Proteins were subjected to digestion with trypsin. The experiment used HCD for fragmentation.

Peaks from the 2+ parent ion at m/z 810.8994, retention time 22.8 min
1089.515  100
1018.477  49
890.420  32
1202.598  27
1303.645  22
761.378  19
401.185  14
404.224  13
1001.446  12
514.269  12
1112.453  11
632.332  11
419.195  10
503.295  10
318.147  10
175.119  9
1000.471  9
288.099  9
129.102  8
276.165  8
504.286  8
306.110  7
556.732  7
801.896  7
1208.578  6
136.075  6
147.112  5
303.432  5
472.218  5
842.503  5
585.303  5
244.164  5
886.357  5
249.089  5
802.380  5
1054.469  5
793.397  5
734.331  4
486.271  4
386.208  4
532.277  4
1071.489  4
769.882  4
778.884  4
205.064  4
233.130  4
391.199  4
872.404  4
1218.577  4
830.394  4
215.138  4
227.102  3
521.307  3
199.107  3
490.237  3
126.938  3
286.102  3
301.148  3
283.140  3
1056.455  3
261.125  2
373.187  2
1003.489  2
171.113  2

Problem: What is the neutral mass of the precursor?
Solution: The calculation (m/z − 1.00728) × 2 returns 1619.784 Da.

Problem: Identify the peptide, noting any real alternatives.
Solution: IGM(ox)TLAQEEEVQTR
Conf.: secure, 99%

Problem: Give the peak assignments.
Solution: 171.11 b2, 175.12 y1, 205.06 int. GM(ox), 215.14 int. TL, 249.09 int. M(ox)T, 276.17 y2, 288.10 int. GM(ox)T-H2O, 306.11 int. GM(ox)T, 318.15 b3, 391.20 a4, 401.19 b4-H2O, 404.22 y3, 419.20 b4, 486.27 y4-NH3, 503.30 y4, 504.29 a5, 514.27 b5-H2O, 532.28 b5, 585.30 b6-H2O, 632.33 y5, 761.38 y6, 801.90 p-H2O++, 802.38 p-NH3++, 872.40 y7-H2O, 890.42 y7, 1000.47 y8-H2O, 1001.45 y8-NH3, 1018.48 y8, 1089.52 y9, 1202.60 y10, 1303.65 y11